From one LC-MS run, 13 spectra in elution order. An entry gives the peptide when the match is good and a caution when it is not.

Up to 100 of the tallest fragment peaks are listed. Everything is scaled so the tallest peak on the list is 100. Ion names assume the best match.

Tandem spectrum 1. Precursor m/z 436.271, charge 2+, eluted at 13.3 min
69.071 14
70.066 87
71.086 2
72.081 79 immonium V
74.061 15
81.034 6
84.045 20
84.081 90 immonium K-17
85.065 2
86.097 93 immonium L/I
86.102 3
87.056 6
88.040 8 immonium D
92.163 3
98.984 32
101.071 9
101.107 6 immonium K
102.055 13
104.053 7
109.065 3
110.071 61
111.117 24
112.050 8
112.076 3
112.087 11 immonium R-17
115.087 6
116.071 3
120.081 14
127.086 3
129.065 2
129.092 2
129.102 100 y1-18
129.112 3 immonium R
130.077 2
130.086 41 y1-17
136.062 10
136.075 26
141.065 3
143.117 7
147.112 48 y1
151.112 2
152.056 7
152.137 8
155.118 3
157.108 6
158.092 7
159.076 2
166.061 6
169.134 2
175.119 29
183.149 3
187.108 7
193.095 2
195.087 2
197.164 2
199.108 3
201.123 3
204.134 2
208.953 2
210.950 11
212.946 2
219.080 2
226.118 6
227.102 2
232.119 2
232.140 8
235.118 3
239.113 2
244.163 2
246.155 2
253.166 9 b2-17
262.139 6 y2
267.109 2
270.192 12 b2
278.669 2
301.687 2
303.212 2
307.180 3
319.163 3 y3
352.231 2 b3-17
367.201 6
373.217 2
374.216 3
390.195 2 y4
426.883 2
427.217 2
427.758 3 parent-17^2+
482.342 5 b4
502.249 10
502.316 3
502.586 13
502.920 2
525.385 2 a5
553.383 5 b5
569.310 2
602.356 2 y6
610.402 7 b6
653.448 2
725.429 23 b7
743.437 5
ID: IRVLAGDK (high, 98%)

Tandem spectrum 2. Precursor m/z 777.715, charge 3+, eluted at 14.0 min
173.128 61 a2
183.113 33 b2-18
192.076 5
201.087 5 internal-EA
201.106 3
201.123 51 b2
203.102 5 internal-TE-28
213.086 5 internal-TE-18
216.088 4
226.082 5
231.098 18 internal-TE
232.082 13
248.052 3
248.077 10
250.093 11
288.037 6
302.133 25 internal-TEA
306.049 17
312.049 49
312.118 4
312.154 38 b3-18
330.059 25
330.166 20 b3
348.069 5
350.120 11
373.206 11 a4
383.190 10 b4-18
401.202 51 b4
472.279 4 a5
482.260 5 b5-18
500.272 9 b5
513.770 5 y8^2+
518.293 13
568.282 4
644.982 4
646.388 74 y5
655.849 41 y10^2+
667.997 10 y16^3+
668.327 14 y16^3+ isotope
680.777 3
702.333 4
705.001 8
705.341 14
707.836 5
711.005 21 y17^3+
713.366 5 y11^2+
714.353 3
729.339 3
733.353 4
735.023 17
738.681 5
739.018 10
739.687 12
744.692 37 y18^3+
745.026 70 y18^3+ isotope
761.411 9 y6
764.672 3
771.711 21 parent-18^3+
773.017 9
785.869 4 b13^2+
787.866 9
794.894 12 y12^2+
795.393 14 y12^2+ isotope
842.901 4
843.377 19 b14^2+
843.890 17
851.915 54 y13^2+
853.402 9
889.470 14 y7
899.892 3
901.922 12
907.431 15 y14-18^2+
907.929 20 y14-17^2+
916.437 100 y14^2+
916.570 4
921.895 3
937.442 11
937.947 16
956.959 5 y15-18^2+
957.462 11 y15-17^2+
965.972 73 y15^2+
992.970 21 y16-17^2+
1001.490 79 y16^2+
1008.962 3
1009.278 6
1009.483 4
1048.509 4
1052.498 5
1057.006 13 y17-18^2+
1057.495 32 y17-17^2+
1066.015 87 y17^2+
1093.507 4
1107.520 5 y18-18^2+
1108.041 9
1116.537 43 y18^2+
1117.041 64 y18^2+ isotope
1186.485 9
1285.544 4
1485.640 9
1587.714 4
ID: VTEAVENYDRQHQDLRTEK (high, 99%)

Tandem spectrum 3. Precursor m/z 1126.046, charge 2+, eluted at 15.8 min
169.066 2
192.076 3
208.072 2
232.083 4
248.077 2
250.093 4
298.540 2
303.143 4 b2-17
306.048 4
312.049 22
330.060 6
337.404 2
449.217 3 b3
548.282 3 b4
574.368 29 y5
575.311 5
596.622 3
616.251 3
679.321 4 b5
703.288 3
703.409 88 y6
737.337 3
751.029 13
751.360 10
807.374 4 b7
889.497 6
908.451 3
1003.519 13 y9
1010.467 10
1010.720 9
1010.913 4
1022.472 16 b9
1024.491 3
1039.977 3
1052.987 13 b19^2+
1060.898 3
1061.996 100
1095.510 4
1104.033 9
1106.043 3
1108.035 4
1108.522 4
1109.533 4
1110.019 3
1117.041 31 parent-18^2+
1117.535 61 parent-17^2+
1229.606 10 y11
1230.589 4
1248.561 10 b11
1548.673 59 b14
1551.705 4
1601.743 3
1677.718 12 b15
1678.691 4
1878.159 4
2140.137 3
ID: YREVMGATNPENADEGTIRK (fairly high, 90%)

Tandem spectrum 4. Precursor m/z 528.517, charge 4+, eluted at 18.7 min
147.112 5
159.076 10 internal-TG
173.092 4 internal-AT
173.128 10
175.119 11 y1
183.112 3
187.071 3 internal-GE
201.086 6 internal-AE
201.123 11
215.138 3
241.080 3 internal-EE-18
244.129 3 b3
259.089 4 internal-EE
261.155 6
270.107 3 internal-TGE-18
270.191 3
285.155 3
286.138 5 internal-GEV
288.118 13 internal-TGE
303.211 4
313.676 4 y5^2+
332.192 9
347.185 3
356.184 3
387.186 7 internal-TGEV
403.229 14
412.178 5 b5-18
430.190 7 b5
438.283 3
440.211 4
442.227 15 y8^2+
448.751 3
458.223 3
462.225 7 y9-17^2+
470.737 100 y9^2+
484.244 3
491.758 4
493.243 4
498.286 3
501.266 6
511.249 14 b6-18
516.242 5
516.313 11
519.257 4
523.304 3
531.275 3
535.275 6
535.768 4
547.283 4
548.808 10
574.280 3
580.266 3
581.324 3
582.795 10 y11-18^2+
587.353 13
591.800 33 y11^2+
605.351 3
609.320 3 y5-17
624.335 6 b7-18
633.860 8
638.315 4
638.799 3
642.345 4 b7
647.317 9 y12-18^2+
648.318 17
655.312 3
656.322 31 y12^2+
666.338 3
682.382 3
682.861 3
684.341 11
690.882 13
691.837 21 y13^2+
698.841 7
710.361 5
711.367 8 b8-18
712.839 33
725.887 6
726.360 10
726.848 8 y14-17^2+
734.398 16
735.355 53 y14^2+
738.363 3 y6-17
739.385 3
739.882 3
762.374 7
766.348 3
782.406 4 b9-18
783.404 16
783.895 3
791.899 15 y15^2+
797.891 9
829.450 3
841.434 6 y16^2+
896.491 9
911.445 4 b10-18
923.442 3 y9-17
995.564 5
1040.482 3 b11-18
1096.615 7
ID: AATGEVISAEELGGAETHGRR (high, 99%)
Further peaks fit a co-eluting peptide: LSNGLTVIVHEDRK/3 at m/z 527.63, with y1 (147.112); b2 (201.123); y2 (303.211); y4 (547.283); y5 (684.341); y6 (783.404); y7 (896.491); y8 (995.564); y9 (1096.615)

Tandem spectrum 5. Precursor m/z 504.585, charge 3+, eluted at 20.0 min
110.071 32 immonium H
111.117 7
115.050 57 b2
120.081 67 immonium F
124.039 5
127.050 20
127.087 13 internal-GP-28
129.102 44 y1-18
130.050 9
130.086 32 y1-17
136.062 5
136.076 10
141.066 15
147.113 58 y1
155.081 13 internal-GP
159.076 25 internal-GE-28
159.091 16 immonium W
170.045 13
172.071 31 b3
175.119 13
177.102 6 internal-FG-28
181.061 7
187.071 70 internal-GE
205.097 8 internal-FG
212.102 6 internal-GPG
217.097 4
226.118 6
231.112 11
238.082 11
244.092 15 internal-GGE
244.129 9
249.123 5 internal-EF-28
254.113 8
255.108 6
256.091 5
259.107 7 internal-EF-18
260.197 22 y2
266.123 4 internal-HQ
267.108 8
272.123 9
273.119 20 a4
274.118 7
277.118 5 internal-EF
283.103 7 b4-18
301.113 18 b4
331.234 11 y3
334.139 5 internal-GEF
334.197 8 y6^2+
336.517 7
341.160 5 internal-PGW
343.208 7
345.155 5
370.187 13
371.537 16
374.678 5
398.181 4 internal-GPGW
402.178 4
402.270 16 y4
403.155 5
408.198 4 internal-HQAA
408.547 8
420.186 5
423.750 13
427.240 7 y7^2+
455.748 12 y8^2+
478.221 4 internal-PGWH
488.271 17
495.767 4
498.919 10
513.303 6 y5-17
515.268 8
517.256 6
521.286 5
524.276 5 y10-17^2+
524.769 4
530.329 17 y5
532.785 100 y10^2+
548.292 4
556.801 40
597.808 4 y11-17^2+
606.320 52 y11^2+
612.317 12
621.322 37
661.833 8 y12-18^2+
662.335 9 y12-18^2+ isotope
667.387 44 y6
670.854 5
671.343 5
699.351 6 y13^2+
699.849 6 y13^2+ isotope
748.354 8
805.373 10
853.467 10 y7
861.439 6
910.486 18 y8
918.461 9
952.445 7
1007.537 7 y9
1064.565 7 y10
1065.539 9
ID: GGGEFGPGWHQAALK (high, 99%)

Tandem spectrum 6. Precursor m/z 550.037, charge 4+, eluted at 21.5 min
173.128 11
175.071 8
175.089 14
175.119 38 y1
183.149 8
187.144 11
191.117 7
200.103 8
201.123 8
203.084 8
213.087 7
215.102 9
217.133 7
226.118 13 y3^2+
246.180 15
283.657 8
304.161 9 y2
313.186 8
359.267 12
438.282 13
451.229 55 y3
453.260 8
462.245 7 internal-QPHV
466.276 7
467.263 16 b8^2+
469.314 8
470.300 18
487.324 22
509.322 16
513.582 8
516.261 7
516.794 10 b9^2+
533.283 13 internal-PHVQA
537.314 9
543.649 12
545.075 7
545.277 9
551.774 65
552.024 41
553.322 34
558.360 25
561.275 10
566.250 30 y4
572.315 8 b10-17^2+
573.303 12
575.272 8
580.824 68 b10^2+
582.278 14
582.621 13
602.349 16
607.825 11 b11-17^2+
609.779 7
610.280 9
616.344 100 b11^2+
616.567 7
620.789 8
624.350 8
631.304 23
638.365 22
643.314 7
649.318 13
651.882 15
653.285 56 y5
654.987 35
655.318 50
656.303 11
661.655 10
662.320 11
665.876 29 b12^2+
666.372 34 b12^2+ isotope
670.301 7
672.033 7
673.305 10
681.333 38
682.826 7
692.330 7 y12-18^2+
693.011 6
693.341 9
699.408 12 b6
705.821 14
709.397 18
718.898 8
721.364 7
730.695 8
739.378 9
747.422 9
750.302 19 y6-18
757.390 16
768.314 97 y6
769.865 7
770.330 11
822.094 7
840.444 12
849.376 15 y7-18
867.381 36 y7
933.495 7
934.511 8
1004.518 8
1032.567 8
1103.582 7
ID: KVETLQPHVQAVVDSDFER (high, 98%)

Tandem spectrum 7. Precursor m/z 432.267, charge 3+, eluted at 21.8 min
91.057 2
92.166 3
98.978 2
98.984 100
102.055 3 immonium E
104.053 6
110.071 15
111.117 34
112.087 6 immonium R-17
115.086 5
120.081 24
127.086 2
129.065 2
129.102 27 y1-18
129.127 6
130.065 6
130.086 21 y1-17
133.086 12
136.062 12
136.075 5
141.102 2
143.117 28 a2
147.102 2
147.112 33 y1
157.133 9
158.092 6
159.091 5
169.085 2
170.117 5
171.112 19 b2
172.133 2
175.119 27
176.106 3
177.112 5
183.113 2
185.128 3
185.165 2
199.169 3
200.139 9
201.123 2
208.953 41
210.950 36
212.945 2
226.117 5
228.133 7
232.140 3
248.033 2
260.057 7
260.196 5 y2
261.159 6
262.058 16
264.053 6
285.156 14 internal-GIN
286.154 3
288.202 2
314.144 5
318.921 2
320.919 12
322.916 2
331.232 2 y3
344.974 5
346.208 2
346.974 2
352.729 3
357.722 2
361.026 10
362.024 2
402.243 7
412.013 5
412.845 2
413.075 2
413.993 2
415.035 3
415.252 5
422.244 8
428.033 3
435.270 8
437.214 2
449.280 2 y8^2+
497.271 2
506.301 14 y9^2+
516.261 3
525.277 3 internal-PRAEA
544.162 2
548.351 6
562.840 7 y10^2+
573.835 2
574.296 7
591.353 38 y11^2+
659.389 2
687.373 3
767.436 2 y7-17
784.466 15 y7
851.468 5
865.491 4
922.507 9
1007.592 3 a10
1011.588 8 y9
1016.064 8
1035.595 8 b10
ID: LGINIPRAEAIK (high, 99%)

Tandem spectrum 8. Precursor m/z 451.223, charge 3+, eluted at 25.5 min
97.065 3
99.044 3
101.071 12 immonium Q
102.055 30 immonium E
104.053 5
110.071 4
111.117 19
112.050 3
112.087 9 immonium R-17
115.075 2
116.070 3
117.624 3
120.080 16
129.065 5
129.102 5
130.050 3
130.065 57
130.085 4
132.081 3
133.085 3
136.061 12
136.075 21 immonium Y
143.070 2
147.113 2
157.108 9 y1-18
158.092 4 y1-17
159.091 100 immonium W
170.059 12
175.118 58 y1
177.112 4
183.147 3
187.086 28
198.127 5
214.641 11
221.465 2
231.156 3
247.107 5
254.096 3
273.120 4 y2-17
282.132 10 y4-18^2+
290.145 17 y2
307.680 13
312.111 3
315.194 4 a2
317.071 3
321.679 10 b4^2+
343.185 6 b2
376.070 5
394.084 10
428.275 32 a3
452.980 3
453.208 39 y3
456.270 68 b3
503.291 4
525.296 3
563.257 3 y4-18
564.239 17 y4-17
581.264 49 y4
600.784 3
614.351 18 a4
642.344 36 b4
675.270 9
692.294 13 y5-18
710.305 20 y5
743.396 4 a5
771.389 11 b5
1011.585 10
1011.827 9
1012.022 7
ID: RWLWEQYDR (high, 99%)

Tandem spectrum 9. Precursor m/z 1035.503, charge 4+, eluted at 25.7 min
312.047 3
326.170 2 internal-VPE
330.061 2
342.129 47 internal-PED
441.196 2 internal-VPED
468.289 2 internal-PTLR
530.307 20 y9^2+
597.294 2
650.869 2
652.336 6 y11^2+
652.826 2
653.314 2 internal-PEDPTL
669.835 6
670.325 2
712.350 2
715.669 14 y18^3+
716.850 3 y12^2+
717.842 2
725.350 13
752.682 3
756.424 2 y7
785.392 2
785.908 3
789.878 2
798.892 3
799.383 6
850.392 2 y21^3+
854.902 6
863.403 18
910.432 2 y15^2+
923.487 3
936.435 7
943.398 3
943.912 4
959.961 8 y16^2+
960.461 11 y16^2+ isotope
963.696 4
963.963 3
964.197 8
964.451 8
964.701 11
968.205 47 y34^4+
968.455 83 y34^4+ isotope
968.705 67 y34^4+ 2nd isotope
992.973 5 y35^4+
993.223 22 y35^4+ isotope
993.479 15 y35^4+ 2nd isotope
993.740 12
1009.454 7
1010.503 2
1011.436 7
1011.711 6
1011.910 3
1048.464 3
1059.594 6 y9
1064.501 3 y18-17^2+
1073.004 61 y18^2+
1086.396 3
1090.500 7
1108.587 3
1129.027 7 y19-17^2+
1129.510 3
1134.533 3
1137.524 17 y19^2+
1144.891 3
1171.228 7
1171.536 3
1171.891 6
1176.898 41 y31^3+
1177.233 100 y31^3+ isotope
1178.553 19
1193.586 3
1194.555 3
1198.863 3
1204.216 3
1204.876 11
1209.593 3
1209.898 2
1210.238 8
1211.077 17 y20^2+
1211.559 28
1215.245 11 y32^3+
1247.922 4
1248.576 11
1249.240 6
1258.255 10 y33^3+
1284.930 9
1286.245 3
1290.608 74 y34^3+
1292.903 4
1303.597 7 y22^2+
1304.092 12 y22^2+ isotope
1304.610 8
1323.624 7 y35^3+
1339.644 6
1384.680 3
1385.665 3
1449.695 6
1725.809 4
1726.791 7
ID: GIVPEDPTLRPASEAGQFEPEVEEEEEDFRAPRGDLK (fairly high, 90%)

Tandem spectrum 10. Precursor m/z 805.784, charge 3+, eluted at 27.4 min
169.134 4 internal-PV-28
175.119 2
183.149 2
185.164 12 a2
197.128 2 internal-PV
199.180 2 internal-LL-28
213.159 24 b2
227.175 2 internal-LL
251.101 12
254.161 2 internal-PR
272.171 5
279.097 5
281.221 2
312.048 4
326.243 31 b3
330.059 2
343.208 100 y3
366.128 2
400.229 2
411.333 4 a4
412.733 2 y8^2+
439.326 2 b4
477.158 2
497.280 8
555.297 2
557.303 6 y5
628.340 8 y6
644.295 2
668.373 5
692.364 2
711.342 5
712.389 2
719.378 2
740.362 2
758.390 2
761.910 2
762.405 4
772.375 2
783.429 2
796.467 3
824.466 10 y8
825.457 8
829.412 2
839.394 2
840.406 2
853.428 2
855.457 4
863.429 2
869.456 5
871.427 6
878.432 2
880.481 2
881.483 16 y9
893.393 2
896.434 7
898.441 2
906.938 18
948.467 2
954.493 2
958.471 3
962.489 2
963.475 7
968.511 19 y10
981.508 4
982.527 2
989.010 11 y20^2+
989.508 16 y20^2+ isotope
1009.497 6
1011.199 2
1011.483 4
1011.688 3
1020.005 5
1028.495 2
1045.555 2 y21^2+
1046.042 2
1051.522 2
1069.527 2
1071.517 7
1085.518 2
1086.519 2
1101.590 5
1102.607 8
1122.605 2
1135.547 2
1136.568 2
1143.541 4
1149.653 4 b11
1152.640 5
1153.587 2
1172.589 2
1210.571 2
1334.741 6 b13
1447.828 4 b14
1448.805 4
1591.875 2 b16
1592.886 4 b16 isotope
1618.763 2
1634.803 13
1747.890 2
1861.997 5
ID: VLLLPLRDGGDQGLSGPVAVDPRA (fairly high, 90%)

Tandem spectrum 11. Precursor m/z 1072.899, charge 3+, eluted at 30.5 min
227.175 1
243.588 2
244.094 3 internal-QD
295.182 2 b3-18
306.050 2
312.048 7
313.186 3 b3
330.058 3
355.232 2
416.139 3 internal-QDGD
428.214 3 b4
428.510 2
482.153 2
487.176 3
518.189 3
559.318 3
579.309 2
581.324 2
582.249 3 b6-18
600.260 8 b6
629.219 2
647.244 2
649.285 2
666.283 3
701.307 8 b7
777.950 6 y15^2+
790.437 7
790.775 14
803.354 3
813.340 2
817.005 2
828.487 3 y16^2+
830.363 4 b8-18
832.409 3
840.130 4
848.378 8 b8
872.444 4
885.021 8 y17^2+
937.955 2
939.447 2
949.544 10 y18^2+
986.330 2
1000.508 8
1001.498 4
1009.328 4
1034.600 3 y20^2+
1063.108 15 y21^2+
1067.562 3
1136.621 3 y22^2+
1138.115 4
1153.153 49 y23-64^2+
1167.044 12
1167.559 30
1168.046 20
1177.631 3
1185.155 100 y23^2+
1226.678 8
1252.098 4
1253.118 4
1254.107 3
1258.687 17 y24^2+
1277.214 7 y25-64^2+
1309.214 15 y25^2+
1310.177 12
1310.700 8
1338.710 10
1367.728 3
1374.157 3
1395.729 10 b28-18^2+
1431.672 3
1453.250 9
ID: LAQDGDTFPM(ox)GGLEITPIALTGRLPGAVAYR (fairly high, 90%)

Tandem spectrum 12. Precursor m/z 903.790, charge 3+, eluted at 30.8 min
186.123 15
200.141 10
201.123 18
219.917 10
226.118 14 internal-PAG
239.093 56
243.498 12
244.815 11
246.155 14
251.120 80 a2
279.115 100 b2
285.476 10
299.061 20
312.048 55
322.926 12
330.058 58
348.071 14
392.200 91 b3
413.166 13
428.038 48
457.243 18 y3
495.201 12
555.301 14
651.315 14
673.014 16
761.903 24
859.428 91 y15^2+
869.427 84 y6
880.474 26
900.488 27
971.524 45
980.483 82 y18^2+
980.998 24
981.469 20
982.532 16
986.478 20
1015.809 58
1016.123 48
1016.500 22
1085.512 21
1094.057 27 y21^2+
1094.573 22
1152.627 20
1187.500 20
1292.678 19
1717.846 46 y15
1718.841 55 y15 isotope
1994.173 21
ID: MFLMGVAGGKPPAGEIGVQPEWFYK (fairly high, 90%)

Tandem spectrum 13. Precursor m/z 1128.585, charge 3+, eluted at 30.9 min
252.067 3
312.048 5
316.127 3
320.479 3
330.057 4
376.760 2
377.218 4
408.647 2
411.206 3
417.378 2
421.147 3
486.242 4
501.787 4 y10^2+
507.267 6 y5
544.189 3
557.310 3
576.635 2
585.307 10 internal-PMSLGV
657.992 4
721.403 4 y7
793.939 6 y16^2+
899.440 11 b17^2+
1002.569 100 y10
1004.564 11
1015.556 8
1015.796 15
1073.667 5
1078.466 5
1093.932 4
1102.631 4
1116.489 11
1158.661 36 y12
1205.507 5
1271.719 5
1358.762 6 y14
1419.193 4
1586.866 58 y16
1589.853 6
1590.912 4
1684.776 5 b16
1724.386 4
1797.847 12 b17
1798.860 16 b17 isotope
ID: ALGYKPTYQASSTDSNIPMSLGVPALTIGAGFR (low, 60%)

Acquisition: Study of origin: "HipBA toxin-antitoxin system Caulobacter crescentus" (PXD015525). Origin (species): Caulobacter vibrioides NA1000. The study examines three hipBA toxin-antitoxin modules in Caulobacter crescentus and their role in antibiotic persistence and phosphorylation of aminoacyl-tRNA synthetases. These runs are an initial phosphoproteome of unstressed wild-type NA1000 in exponential growth, analysed as strong cation exchange fractions enriched for phosphopeptides. Cells lysed by pressure disruption, TCA/acetone protein precipitation, Lys-C/trypsin digestion, SCX fractionation, Fe-IMAC phosphopeptide enrichment; nano-LC C18 reversed phase, Q Exactive data-dependent MS/MS, positive mode. Experimental condition: strain: NA1000; material: cells; genotype: wild type; time: exponential phase; medium: PYE; extract: SCX fraction, IMAC phosphopeptide enrichment. Protease for the digest: trypsin. Fragmentation was carried out by HCD, with Q Exactive as the instrument.